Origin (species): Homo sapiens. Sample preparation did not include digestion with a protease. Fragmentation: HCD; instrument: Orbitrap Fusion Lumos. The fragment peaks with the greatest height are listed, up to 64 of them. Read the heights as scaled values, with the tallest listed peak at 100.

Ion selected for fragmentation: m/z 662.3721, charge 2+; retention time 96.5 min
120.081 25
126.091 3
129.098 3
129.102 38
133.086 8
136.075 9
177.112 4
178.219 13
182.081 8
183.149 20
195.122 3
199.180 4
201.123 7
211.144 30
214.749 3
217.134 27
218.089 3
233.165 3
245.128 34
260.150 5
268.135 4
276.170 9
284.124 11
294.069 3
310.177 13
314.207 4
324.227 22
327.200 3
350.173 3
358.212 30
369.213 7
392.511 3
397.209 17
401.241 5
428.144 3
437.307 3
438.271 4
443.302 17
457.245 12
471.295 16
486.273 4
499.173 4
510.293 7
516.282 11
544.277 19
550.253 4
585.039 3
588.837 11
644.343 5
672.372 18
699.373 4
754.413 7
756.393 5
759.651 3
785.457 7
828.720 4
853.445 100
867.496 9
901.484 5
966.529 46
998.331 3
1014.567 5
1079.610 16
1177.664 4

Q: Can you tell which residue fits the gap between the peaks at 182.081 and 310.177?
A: The gap amounts to 128.096; the matching residue is lysine (K) at residue mass 128.095.

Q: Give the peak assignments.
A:
ion	m/z
y1 +Y	182.081
y2 +K	310.177
y3 +F	457.245
y5 +EI	699.373
y6 +G	756.393
y7 +P	853.445
y8 +L	966.529
y9 +I	1079.610
y10^2 +P	588.837
b2 +FP	245.128
b3 +I	358.212
b4 +L	471.295
b7 +PGE	754.413
b8 +I	867.496
b9 +F	1014.567
a2	217.134
a4	443.302
internal PI-CO	183.149
internal PI	211.144
internal FK	276.170
internal PGE	284.124
internal PIL	324.227
internal LPGE	397.209
internal PGEIF	544.277
internal PGEIFK	672.372
imm F	120.081
imm Y	136.075

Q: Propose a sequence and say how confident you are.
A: FPILPGEIFKY (confidence 0.99)